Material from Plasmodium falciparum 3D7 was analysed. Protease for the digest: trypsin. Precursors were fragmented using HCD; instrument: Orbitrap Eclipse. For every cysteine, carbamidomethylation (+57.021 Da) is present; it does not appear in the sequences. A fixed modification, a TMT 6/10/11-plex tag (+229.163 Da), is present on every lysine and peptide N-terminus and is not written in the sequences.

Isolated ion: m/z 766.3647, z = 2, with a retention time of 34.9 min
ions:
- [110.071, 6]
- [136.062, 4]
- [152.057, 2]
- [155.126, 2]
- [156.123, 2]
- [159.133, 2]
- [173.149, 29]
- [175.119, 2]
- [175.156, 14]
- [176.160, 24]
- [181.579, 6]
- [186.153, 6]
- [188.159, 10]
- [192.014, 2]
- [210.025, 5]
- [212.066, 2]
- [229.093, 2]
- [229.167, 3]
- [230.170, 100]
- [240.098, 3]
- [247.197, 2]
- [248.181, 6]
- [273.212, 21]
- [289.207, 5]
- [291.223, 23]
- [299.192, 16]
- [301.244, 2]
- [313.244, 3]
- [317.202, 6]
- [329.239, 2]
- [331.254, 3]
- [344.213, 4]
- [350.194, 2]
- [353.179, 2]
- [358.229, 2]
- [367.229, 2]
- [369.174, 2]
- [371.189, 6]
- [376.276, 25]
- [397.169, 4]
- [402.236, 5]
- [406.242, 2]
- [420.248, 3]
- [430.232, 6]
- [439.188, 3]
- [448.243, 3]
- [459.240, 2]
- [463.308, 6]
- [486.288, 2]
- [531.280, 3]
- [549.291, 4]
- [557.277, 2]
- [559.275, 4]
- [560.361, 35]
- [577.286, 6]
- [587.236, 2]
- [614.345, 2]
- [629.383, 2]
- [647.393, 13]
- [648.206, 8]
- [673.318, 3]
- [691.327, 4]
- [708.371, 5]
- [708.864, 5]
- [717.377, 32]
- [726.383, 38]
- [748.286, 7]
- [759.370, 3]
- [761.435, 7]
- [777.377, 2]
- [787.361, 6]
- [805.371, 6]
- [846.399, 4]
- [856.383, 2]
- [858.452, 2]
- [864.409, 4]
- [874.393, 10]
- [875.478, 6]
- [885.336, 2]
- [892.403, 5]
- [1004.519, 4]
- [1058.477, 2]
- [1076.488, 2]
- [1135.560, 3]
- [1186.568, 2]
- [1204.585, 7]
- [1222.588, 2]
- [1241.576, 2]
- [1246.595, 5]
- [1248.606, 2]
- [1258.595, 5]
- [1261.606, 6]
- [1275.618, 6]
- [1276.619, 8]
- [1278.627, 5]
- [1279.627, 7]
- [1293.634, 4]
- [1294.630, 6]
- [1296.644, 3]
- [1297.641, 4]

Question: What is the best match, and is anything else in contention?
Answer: S(+79.97)MENNSPSK
How sure: near certain, 99%
Lower-ranked matches: none

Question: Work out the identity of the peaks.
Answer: tag ion (230.170) | a1+ (369.174) | y1+ (376.276) | b1+ (397.169) | b2-H3PO4+ (430.232) | y2+ (463.308) | b3-H3PO4+ (559.275) | y3+ (560.361) | y4-H2O+ (629.383) | y4+ (647.393) | b4-H3PO4+ (673.318) | prec-H3PO4++ (717.377) | y5+ (761.435) | b5-H3PO4+ (787.361) | y6-NH3+ (858.452) | b6-H3PO4+ (874.393) | y6+ (875.478) | b5+ (885.336) | y7+ (1004.519) | b8-H3PO4+ (1058.477) | y8+ (1135.560)

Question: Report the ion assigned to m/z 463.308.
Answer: m/z 463.308 is identified as y2+, representing the last 2 residues (SK), charge 1+.